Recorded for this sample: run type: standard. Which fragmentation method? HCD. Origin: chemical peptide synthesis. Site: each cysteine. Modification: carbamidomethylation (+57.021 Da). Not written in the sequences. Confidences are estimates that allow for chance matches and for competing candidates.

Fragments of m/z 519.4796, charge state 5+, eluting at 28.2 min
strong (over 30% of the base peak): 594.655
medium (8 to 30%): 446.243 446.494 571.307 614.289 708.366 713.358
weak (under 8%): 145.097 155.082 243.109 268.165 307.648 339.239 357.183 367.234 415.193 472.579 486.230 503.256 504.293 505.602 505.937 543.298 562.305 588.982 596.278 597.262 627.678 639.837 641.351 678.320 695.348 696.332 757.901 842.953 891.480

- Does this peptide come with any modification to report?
  No, nothing to report.

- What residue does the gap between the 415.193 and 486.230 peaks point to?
  The spacing of 71.037 matches alanine (A), whose residue mass is 71.037.

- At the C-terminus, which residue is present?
  The residue is arginine (R).

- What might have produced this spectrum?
  TANQAQVVPGLVHHPQENTQRLR (0.99)

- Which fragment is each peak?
  a2 = 145.10 | b2-H2O = 155.08 | int(NQ) = 243.11 | int(PGL) = 268.17 | int(VPGL) = 367.23 | b4 = 415.19 | y11+++ = 472.58 | b5 = 486.23 | int(PGLVH) = 504.29 | y12+++ = 505.60 | y12+++ isotope = 505.94 | y13+++ = 543.30 | y14+++ = 562.31 | y9++ = 571.31 | y15+++ = 594.66 | b6-H2O = 596.28 | b6-NH3 = 597.26 | b6 = 614.29 | y16+++ = 627.68 | y10++ = 639.84 | int(PGLVHH) = 641.35 | b7-H2O = 695.35 | b7-NH3 = 696.33 | y11++ = 708.37 | b7 = 713.36 | y12++ = 757.90 | y14++ = 842.95 | y15++ = 891.48

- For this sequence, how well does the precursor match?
  The m/z calculates to 519.4799, so the error is -0.7 ppm.

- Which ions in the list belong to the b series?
  b4, b5, b6 and b7.

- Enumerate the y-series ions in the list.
  y9, y10, y11, y12, y13, y14, y15 and y16.